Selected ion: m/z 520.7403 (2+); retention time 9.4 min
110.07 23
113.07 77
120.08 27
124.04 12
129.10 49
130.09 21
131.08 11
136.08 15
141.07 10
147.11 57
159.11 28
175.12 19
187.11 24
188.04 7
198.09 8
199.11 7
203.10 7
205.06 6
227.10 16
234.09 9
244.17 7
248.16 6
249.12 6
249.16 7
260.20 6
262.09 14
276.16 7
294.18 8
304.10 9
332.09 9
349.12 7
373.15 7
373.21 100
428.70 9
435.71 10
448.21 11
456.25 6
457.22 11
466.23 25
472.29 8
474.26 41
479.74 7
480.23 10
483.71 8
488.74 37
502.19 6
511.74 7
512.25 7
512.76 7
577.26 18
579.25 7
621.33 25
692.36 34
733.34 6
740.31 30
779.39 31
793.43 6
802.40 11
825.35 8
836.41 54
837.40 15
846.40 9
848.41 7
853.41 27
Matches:
1. [+57.0215]-M[+15.9949]GSAFTPEK	90%
Formula: C44H69N11O16S
Calculated monoisotopic mass: 1039.4644 Da
Precursor mass error: +1.5 ppm
Intensity explained: 52%
Cleavages seen: 8 of 8
Observed mass: 1039.466 Da
Residues whose order the peaks leave open: none
Matched peaks:
147.11: y1
276.16: y2
373.21: y3
474.26: y4
621.33: y5
692.36: y6
779.39: y7
836.41: y8
205.06: b1
262.09: b2
349.12: b3
129.10: y1-18
130.09: y1-17
456.25: y4-18
457.22: y4-17
198.09: b2-64
234.09: a2
488.74: prec-64^2+
511.74: prec-18^2+
199.11: internal TP
227.10: internal PE
249.12: internal FT
120.08: F immonium

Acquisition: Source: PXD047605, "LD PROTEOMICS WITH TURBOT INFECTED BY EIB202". Sample origin: Scophthalmus maximus. Recorded for this sample: material: liver lipid droplets; time: 48 hours post-injection; treatment: PBS injection (control). Digestion of the proteins employed trypsin. The fragmentation method was HCD, and the measurements were made on Q Exactive HF.